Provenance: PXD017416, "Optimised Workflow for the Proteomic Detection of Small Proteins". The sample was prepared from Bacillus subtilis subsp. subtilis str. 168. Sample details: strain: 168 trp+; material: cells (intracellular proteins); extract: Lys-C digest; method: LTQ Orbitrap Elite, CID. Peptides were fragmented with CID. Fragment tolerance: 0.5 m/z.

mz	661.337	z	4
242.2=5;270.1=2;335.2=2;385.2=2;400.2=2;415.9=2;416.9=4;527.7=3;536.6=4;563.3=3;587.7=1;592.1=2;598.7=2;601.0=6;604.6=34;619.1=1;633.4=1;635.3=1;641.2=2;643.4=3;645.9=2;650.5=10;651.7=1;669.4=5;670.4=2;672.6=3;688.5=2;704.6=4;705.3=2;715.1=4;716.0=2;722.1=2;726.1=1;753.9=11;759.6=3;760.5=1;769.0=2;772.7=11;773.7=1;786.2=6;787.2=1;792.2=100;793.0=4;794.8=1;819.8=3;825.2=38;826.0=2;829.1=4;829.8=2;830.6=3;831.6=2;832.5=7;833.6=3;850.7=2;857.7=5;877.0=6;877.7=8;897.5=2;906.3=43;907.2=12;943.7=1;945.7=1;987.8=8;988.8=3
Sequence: (cam)-IVDFHYPGLDEVEQLAAHVTGFK (75%); else IVD(cam)FHYPGLDEVEQLAAHVTGFK (5%)
Too few site-determining ions to place the modification firmly.
Measured neutral mass: 2641.319 Da
Peak assignments, assuming the first: 688.5 y6, 759.6 y7, 830.6 y8, 601.0 y11 2+, 650.5 y12 2+, 715.1 y13 2+, 772.7 y14 2+, 829.1 y15 2+, 857.7 y16 2+, 906.3 y17 2+, 604.6 y17 3+, 987.8 y18 2+, 753.9 y20 3+, 792.2 y21 3+, 825.2 y22 3+, 385.2 b3, 669.4 b5, 832.5 b6, 850.7 b14 2+, 242.2 a2, 760.5 y7 13C, 833.6 b6 13C